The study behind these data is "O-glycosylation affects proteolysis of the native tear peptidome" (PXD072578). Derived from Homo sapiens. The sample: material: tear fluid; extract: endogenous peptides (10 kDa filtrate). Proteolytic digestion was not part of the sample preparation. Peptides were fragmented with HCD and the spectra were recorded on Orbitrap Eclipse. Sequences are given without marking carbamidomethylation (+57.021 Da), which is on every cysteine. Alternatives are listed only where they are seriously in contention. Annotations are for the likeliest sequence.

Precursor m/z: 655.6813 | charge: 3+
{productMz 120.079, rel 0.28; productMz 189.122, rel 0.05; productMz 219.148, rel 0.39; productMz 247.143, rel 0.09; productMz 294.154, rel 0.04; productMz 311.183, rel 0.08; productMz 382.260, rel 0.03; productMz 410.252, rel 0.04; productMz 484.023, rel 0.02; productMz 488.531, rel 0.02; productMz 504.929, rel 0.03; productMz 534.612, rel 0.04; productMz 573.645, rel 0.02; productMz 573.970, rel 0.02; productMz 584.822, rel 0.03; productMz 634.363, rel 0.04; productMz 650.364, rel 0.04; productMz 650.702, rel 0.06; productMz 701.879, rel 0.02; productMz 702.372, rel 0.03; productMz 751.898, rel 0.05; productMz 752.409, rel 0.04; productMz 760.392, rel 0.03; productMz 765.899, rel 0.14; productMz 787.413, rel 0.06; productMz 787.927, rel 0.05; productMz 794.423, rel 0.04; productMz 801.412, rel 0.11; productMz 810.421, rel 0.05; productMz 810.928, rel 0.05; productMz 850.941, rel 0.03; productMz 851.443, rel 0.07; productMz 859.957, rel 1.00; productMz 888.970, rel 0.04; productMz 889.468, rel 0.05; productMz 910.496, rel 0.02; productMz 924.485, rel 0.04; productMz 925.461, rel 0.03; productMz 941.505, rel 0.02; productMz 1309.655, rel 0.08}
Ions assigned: 189.122 -> y2, 794.423 -> y7, 1309.655 -> y12, 859.957 -> y16 2+, 247.143 -> b2, 888.970 -> b16 2+, 924.485 -> b17 2+, 850.941 -> y16-H2O 2+, 851.443 -> y16-NH3 2+, 219.148 -> a2, 311.183 -> internal-PGR, 410.252 -> internal-VPGR, 120.079 -> imm(F), 889.468 -> b16 2+ isotope
Best hit: FVPGRVPPSSFSRFSQAV, probability 0.90
PTMs: none; Calculated monoisotopic mass: 1964.0268 Da; Share of listed intensity explained: 68%; Backbone bonds with an ion: 5 of 17; Protein's organism: Homo sapiens